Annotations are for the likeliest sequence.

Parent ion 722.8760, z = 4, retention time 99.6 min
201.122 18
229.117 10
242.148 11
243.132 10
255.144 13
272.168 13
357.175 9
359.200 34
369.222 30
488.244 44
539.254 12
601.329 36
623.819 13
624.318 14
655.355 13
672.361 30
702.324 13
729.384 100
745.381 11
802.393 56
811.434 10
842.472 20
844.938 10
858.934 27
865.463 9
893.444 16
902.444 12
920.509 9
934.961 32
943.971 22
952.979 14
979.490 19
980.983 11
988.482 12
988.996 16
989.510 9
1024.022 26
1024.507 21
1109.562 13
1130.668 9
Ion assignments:
m/z 272.168: y2 +PR
m/z 359.200: y3 +S
m/z 488.244: y4 +E
m/z 601.329: y5 +L
m/z 672.361: y6 +A
m/z 729.384: y7 +G
m/z 842.472: y8 +I
m/z 1109.562: b10
m/z 623.819: b11(2+) +H
m/z 802.393: b14(2+) +IED
m/z 858.934: b15(2+) +I
m/z 902.444: b16(2+) +S
m/z 952.979: b17(2+) +T
m/z 988.482: b18(2+) +A
m/z 1024.022: b19(2+) +A
m/z 255.144: y2-NH3
m/z 893.444: b16-H2O(2+)
m/z 943.971: b17-H2O(2+)
m/z 979.490: b18-H2O(2+)
m/z 201.122: int(IS)
m/z 229.117: int(DI)
m/z 242.148: int(AIG)
m/z 243.132: int(IE)
m/z 624.318: b11(2+)+i
Top hit: SDGTPWRPIVHIEDISTAAIGALESPR
Assignment confidence: high, 99%
Not ruled out: none
PTMs: none | Share of listed intensity explained: 72% | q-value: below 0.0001

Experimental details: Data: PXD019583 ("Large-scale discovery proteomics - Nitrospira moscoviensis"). Species: Nitrospira moscoviensis. The sample: run type: fraction series; strain: M-1; genome: NZ_CP011801.1; material: cells; medium: NOB mineral salts medium with nitrite; setting: membrane bioreactor, steady state; extract: soluble protein fraction, high pH reversed-phase fractionated; fraction: high pH fraction 6. Proteolytic enzyme: trypsin. The spectra were recorded on Q Exactive.